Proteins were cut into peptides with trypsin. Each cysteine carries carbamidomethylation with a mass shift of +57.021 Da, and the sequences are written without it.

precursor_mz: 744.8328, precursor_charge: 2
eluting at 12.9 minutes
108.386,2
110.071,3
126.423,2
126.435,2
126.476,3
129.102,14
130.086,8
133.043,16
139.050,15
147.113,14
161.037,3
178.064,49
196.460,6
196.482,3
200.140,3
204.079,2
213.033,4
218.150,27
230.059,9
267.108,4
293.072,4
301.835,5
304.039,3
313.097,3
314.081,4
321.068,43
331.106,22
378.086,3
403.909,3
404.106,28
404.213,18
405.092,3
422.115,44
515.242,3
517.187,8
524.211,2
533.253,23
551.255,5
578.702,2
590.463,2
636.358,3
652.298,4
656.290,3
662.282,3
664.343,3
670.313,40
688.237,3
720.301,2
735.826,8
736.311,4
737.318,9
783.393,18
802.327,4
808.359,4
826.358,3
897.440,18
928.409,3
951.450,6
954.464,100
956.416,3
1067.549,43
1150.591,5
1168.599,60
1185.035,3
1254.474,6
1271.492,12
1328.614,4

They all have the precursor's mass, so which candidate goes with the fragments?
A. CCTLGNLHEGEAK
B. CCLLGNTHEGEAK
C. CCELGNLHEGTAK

Answer: A (CCTLGNLHEGEAK). Count the b and y ions that match: 15 for A, 10 for B and 6 for C.

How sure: near certain, 99%
Matched peaks:
immonium H: 110.071
y1-H2O: 129.102
y1-NH3: 130.086
a1: 133.043
y1: 147.113
y2-H2O: 200.140
y2: 218.150
int. HE: 267.108
a2: 293.072
b2: 321.068
b3-H2O: 404.106
y4: 404.213
b3: 422.115
y5-H2O: 515.242
b4-H2O: 517.187
y5: 533.253
y6-H2O: 652.298
y6: 670.313
prec-H2O²⁺: 735.826
prec-NH3²⁺: 736.311
y7: 783.393
b7-NH3: 802.327
y8: 897.440
a8: 928.409
y9: 954.464
b8: 956.416
y10: 1067.549
y11-H2O: 1150.591
y11: 1168.599
b11-NH3: 1254.474
b11: 1271.492
y12: 1328.614